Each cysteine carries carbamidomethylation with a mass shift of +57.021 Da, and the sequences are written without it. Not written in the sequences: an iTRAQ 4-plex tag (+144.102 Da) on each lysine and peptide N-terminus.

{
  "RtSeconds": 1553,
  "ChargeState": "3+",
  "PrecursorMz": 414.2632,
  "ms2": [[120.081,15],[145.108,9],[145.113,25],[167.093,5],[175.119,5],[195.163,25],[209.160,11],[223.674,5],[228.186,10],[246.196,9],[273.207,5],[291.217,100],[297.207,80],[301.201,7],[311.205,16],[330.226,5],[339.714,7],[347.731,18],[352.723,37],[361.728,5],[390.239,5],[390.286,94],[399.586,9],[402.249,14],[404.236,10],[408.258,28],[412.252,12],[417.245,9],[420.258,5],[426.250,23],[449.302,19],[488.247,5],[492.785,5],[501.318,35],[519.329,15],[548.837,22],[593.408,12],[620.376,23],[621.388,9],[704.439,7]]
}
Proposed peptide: KGFTEVK
Conf.: 90%
Lower-ranked matches: none close
Modified residues: only the fixed ones
Calculated monoisotopic mass: 1239.7552 Da
Explained intensity: 57%
Bonds covered: 5 of 6
Protein match: Caldesmon (CALD1, Q05682)
Protein's organism: Homo sapiens
Neutral mass: 1239.768 Da
Stretches of unproven order: G2-F3
Labelled peaks: {"291.217": "y1 +K", "390.286": "y2 +V", "519.329": "y3 +E", "620.376": "y4 +T", "209.160": "b1^2 +K", "311.205": "b3^2 +GF", "361.728": "b4^2 +T", "426.250": "b5^2 +E", "273.207": "y1-H2O", "501.318": "y3-H2O", "704.439": "b4-H2O", "352.723": "b4-H2O^2", "417.245": "b5-H2O^2", "593.408": "a3", "408.258": "precursor-H2O^3", "120.081": "Imm-F"}

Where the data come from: organism=Homo sapiens. The sample: material: brain vessel tissue; groups in itraq mix: control and three intracranial aneurysm subgroups (pooled). Enzymatic digestion was performed using trypsin. Measured on LTQ Orbitrap (HCD).